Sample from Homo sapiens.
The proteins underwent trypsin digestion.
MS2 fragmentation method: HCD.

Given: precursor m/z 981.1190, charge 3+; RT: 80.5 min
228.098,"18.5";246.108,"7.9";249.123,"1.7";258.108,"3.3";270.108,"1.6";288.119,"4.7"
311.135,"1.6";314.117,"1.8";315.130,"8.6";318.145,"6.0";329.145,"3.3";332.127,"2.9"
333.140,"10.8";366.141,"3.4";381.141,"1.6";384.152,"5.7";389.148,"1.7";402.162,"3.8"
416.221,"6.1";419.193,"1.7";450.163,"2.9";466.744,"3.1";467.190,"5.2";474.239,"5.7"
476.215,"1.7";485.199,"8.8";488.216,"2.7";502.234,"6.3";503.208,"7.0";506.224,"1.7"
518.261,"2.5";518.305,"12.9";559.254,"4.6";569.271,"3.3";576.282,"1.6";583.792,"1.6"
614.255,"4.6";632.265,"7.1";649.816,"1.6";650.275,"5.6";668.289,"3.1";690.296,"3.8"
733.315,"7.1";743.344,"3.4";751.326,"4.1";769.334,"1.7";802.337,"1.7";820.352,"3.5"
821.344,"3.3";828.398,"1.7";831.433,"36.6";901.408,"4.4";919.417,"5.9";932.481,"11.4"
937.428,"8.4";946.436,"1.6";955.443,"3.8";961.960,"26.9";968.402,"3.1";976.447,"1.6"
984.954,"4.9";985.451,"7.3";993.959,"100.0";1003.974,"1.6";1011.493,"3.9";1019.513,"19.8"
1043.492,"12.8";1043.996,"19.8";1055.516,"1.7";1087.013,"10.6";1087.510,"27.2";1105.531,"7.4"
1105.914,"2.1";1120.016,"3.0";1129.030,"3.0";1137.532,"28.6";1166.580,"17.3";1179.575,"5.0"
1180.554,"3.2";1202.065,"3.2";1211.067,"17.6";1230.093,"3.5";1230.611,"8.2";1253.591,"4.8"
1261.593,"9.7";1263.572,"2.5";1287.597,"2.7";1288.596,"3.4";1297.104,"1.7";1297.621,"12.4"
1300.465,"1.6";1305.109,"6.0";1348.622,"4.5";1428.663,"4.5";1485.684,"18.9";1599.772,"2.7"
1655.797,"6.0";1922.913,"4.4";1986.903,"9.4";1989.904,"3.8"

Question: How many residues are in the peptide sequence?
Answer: 28 amino acid residues.

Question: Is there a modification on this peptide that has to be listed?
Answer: Yes, this peptide carries oxidation on M13.

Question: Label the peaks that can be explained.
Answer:
* 518.305 = y4
* 831.433 = y7
* 416.221 = y7(2+)
* 932.481 = y8
* 466.744 = y8(2+)
* 1019.513 = y9
* 1166.580 = y10
* 583.792 = y10(2+)
* 1297.621 = y11
* 1428.663 = y12
* 1485.684 = y13
* 743.344 = y13(2+)
* 1655.797 = y15
* 828.398 = y15(2+)
* 1986.903 = y18
* 993.959 = y18(2+)
* 1043.492 = y19(2+)
* 1087.013 = y20(2+)
* 1137.532 = y21(2+)
* 1211.067 = y22(2+)
* 1261.593 = y23(2+)
* 1305.109 = y24(2+)
* 1348.622 = y25(2+)
* 246.108 = b3
* 333.140 = b4
* 668.289 = b7
* 769.334 = b8
* 955.443 = b10
* 1922.913 = y18-CH4SO
* 961.960 = y18-CH4SO(2+)
* 984.954 = y18-H2O(2+)
* 985.451 = y18-NH3(2+)
* 1011.493 = y19-CH4SO(2+)
* 1105.531 = y21-CH4SO(2+)
* 1129.030 = y21-NH3(2+)
* 1202.065 = y22-H2O(2+)
* 228.098 = b3-H2O
* 315.130 = b4-H2O
* 402.162 = b5-H2O
* 503.208 = b6-H2O
* 650.275 = b7-H2O
* 751.326 = b8-H2O
* 937.428 = b10-H2O
* 249.123 = int. TF
* 314.117 = int. PSM[+15.9949]-H2O
* 332.127 = int. PSM[+15.9949]
* 389.148 = int. PSM[+15.9949]G
* 502.234 = int. PSM[+15.9949]GI
* 559.254 = int. PSM[+15.9949]GIG
* 1043.996 = y19(2+)+i
* 1087.510 = y20(2+)+i

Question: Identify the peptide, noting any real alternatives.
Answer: SSASSTFTSVPSM[+15.9949]GIGMMFSTPTDNTKR [confident, 99%]

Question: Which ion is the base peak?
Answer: Ion y18(2+) is the peak at m/z 993.959: the last 18 residues (PSMGIGMMFSTPTDNTKR), charge 2+.